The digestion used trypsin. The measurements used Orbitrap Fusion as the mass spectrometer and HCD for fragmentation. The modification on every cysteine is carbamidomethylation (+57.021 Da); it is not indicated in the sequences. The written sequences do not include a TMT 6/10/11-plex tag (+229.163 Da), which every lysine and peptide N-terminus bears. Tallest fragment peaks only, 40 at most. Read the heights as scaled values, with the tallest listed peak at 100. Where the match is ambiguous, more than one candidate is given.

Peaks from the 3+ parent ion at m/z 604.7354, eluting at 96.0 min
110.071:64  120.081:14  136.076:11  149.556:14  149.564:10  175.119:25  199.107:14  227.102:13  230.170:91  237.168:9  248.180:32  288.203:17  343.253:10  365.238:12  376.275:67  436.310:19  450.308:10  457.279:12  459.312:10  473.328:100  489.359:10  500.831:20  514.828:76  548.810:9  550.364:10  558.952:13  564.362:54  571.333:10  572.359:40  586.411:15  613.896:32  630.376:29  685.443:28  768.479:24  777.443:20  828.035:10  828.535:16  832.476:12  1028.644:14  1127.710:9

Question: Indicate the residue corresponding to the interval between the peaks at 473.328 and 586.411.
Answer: Taking the difference yields 113.083, in agreement with leucine or isoleucine (L/I), residue mass 113.084.

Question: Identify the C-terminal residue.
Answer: Residue: lysine (K).

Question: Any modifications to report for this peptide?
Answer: The answer is no.

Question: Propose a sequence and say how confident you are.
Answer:
1) VKGGVEVVLPK, probability 0.99

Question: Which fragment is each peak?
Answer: 473.328 (y2+), 230.170 (tag ion), 514.828 (b6++), 376.275 (y1+), 564.362 (b7++), 613.896 (b8++), 586.411 (y3+), 1028.644 (b6+), 450.308 (b5++), 1127.710 (b7+), 237.168 (y2++)

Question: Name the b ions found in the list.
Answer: b5, b6, b7 and b8.